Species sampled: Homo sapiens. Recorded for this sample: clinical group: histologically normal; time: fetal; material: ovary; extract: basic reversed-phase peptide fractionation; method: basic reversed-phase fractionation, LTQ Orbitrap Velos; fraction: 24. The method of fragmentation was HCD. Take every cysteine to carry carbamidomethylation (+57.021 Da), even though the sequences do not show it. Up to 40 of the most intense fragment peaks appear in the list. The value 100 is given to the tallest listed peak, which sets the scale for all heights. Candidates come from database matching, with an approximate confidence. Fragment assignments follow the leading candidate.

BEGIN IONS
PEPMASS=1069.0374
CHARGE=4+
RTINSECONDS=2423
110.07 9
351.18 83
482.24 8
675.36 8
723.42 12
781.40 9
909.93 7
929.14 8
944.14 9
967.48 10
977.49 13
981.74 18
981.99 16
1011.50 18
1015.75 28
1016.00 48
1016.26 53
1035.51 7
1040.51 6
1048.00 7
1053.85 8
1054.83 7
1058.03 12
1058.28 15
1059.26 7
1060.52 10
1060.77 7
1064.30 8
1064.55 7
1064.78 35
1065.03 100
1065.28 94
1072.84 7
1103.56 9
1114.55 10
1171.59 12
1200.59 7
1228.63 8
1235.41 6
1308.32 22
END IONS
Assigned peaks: 482.24 = y4, 723.42 = y6, 967.48 = y8, 1114.55 = y9, 1171.59 = y19++, 781.40 = y19+++, 1308.32 = y34+++, 1015.75 = y35++++, 351.18 = b3, 675.36 = b6, 909.93 = b17++, 944.14 = b25+++, 1228.63 = b12-NH3, 1064.78 = parent-NH3++++, 110.07 = Imm-H, 1016.00 = y35++++ isotope, 1016.26 = y35++++ 2nd isotope, 1065.03 = parent-NH3++++ isotope, 1065.28 = parent-NH3++++ 2nd isotope
Peptide call: VNHPQVSALLGEEDEEALHYLTRVEVTEFEDIKSGYR
Assignment confidence: 0.90
Modified residues: none
Molecular formula: C188H290N50O64
Intensity explained: 74%
Bond coverage: 10 of 36
Source protein: Protein SET (SET, Q01105)
Residues: 100-136
Order taken from the database: V1-N2, P4-V6, S7-A17, H19-E25, V26-E28, E30-D31, I32-K33, S34-R37